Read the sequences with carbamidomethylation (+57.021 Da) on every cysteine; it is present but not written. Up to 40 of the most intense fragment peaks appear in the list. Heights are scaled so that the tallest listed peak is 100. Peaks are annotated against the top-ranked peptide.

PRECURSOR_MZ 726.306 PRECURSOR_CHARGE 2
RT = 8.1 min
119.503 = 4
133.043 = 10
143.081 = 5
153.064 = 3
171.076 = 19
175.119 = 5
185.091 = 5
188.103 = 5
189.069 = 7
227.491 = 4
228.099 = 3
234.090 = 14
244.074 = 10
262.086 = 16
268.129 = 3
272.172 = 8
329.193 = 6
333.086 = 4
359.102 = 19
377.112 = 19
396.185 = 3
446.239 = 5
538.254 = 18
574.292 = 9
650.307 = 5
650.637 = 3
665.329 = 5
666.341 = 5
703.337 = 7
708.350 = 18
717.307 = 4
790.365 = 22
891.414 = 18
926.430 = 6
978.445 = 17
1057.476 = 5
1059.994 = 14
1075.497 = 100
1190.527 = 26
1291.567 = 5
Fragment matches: y1 175.119; y2 272.172; y4 446.239; y5 574.292; y6 703.337; y7 790.365; y8 891.414; y9 978.445; y10 1075.497; y10(2+) 538.254; y11 1190.527; y12 1291.567; b2 262.086; b3 377.112; y10-H2O 1057.476; b2-H2O 244.074; b3-H2O 359.102; a1 133.043; a2 234.090; prec-H2O(2+) 717.307; int. PS 185.091
Shortlist:
1. CTDPSTSEQSSPR	99%
Modified residues: only the fixed ones
Calculated monoisotopic mass: 1450.5994 Da
Organism: Bos taurus

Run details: This one is from Bos taurus. The sample: strain: Holstein; material: rumen epithelium. Digestion of the proteins employed trypsin. Fragmentation by HCD; spectra measured on Q Exactive HF.